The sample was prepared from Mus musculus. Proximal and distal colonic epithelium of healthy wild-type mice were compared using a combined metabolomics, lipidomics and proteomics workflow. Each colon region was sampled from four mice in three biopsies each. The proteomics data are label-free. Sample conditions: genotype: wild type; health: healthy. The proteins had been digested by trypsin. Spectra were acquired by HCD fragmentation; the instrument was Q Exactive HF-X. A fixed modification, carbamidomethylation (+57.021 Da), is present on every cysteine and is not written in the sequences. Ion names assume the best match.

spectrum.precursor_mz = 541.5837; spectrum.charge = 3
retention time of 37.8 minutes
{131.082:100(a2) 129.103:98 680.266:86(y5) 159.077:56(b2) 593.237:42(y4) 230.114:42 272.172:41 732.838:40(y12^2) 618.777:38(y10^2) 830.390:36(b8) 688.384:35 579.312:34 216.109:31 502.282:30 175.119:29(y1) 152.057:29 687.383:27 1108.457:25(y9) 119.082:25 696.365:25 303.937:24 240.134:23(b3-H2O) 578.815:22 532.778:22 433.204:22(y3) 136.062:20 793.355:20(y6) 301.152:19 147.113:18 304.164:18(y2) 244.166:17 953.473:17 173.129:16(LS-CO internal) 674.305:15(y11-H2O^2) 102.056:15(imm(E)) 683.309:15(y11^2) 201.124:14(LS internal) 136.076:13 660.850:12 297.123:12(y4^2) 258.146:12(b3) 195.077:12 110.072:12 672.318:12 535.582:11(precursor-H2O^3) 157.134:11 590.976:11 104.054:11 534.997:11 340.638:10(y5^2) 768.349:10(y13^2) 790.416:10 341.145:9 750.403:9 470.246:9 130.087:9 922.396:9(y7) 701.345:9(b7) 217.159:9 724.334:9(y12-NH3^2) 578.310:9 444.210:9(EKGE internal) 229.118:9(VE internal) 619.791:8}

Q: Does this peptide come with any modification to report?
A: No reportable modification.

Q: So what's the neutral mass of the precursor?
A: 1621.729 Da, found by subtracting 1.00728 from the m/z and multiplying the difference by 3.

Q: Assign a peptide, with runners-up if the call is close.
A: SAVEKGEELSCEER
Probability: 99%

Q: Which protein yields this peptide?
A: 14-3-3 protein sigma (Sfn, O70456), residues 28 to 41.

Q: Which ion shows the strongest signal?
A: m/z 131.082 is a2: the first 2 residues (SA), charge 1+, minus CO.

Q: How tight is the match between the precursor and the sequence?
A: theoretical_mz=541.5824; error=+2.4 ppm.